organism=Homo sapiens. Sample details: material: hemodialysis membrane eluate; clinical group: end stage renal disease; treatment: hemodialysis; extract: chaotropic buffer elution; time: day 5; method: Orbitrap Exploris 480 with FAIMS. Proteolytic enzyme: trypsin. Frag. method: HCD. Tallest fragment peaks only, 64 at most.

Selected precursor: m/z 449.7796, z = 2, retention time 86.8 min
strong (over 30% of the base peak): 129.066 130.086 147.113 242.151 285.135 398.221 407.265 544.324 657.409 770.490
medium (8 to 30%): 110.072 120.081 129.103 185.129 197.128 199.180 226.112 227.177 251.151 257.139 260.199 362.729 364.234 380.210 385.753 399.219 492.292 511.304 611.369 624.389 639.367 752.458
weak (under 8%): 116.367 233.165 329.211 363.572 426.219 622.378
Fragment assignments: 147.113 (y_1 +K); 260.199 (y_2 +L); 407.265 (y_3 +F); 544.324 (y_4 +H); 657.409 (y_5 +L); 329.211 (y_5++); 770.490 (y_6 +L); 385.753 (y_6++); 129.066 (b_2 +GA); 242.151 (b_3 +L); 492.292 (b_5 +LH); 639.367 (b_6 +F); 752.458 (b_7 +L); 129.103 (y_1-H2O); 130.086 (y_1-NH3); 611.369 (a_6); 185.129 (internal-AL); 199.180 (internal-LL-CO); 227.177 (internal-LL); 251.151 (internal-LH); 257.139 (internal-HF-CO); 285.135 (internal-HF); 364.234 (internal-LLH); 398.221 (internal-LHF); 511.304 (internal-LLHF); 110.072 (imm H); 120.081 (imm F)
Proposed peptide: GALLHFLK (99%)
Elemental formula: C44H71N11O9; Error: +1.1 ppm; Bond coverage: 6 of 7; Organism: Homo sapiens; Precursor neutral mass: 897.545 Da; Cleavage: one end was not made by the enzyme